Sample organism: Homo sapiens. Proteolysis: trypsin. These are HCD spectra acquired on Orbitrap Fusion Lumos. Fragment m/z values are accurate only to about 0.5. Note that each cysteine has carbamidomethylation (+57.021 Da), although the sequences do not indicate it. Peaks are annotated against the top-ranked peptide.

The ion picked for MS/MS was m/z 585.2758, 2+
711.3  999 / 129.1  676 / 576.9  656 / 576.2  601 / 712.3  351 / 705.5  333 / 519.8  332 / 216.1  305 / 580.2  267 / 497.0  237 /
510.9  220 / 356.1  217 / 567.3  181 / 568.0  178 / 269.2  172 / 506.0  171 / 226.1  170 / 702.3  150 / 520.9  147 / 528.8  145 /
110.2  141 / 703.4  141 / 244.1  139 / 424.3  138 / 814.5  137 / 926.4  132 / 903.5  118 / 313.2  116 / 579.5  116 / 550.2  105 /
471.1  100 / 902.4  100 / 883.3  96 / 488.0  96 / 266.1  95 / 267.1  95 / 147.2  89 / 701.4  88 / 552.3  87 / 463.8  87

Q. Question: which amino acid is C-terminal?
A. Leucine or isoleucine (L/I)

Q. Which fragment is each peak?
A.
269.2 y2
711.3 y6
926.4 y8
463.8 y8²⁺
244.1 b2
814.5 b7
519.8 b9²⁺
226.1 b2-H2O
313.2 b3-H2O
883.3 b8-H2O
216.1 a2
356.1 y3 or y6²⁺
576.2 prec-H2O²⁺
110.2 imm H
712.3 y6 iso1

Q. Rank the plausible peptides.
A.
  ENSKPEESHL, very strong

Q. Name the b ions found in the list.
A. b2, b7 and b9.

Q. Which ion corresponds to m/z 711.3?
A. m/z 711.3 is identified as y6, representing the last 6 residues (PEESHL), charge 1+.

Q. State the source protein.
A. Proenkephalin-A (PENK, P01210), residues 86 to 95.